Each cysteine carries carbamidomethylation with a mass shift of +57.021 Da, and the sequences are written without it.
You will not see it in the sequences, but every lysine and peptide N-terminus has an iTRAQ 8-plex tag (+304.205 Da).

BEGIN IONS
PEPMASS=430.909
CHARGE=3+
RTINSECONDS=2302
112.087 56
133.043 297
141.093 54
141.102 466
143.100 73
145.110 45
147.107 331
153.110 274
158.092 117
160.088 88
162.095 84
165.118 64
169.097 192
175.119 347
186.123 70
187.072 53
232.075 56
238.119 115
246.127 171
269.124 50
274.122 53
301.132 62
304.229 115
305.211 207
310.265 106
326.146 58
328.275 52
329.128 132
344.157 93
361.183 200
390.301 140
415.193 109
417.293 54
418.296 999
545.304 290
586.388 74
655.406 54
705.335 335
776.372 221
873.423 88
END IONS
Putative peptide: IPACIAGER
Certainty: 99%
Other possibilities: none in contention
Mods: only the fixed ones
Formula: C48[13C]7H95N16[15N]O16S
Calculated mass: 1289.7069 Da
Bonds covered: 6 of 8
Precursor neutral mass: 1289.705 Da
What each peak is:
ion	m/z
b1	418.296
internal PA-CO	141.102
y1	175.119
y6	705.335
C(cam) immonium	133.043
y5	545.304
y7	776.372
whole tag	305.211
y3	361.183
internal PA	169.097
internal CI-CO	246.127
a1	390.301
internal PAC	329.128
y1-NH3	158.092
y4-NH3	415.193
y3-NH3	344.157
y8	873.423
b3	586.388
internal AC	232.075
R-NH3 immonium	112.087
internal CI	274.122
internal GE	187.072

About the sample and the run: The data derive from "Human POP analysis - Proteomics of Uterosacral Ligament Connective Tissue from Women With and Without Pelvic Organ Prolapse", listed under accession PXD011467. Source organism: Homo sapiens. Sample details: material: uterosacral ligament connective tissue. Digested with trypsin. Spectra were acquired on Q Exactive.